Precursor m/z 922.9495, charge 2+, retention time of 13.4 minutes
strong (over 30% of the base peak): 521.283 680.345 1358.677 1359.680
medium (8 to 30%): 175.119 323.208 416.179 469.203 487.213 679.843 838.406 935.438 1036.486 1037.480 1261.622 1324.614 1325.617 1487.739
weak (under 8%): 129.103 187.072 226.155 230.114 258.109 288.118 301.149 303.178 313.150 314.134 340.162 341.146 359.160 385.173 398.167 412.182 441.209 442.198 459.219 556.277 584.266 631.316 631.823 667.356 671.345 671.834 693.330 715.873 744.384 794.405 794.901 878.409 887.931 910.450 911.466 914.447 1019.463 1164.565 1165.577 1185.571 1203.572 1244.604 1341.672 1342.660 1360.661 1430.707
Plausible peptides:
1. AGETGAPPKTGGQGDAFQR [high, 99%]
Calculated mass: 1843.8813 Da
Intensity explained: 71%
From protein: ATPase inhibitor, mitochondrial (SMACR_00626, A0A8S8ZYI3)
Location: 26-44
Species: Sordaria macrospora
Measured neutral mass: 1843.884 Da
Specificity: one end was not made by the enzyme
Residues the ladder does not order: A1-E3, G12-Q13, G14-D15, A16-F17
Ions assigned:
y1	175.119
GE internal	187.072
PK internal	226.155
a3	230.114
b3	258.109
GET internal	288.118
y2	303.178
PPK internal	323.208
b4-18	341.146
b4	359.160
b5-18	398.167
b5	416.179
y9-18^2	459.219
b6-18	469.203
b6	487.213
y4	521.283
b7	584.266
y12^2	631.316
y13^2	679.843
y6	693.330
y16^2	794.405
y8	878.409
b10	910.450
precursor-17^2	914.447
y9	935.438
y10-17	1019.463
y10	1036.486
y11	1164.565
y12-17	1244.604
y12	1261.622
b15	1324.614
b15 iso1	1325.617
y13-17	1341.672
y13	1358.677
y13 iso1	1359.680

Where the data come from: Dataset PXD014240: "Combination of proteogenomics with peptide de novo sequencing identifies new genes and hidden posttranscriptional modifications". The origin of the sample is Sordaria macrospora. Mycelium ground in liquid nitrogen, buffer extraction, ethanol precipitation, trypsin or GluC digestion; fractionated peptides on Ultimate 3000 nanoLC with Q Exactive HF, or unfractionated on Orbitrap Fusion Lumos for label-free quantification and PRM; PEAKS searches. Sample conditions: strain: R19027 (wild type); genotype: wild type; genome: PRJNA391581; material: mycelium; time: 7 days; medium: BMM liquid medium; method: trypsin digestion, pH 8. Digestion protease: trypsin.